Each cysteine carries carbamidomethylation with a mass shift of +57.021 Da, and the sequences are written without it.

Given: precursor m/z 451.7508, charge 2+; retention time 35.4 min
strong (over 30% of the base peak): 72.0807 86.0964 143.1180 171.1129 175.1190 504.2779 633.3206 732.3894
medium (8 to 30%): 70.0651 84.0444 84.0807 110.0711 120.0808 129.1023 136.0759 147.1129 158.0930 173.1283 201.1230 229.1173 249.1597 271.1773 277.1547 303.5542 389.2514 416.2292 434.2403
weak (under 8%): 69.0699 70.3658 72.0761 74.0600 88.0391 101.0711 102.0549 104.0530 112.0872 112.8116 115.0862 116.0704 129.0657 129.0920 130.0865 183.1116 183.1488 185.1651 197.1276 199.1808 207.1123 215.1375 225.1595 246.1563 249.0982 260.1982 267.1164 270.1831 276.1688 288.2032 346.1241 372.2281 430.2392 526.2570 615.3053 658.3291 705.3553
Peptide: GLVEDTLR (0.99)
Formula: C38H67N11O14
Intensity explained: 71%
Bond coverage: 6 of 7
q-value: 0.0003
Protein match: Plectin (PLEC, Q15149)
Neutral mass: 901.487 Da
Residues whose order the peaks leave open: G1-L2
What each peak is: 72.0807 imm(V) | 74.0600 imm(T) | 84.0444 imm(E-H2O) | 86.0964 imm(L/I) | 88.0391 imm(D) | 102.0549 imm(E) | 112.0872 imm(R-NH3) | 143.1180 a2 | 158.0930 y1-NH3 | 171.1129 b2 | 175.1190 y1 | 197.1276 int. TL-H2O | 201.1230 int. VE-CO | 215.1375 int. TL | 229.1173 int. VE | 270.1831 b3 | 271.1773 y2-NH3 | 288.2032 y2 | 346.1241 int. EDT | 372.2281 y3-NH3 | 389.2514 y3 | 504.2779 y4 | 633.3206 y5 | 732.3894 y6

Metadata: Organism of origin: Homo sapiens. Recorded for this sample: material: aortic valve leaflet; extract: 4 M guanidine hydrochloride extract (core matrisome), deglycosylated. Cleaved with trypsin. Spectra were recorded on Q Exactive HF using HCD fragmentation.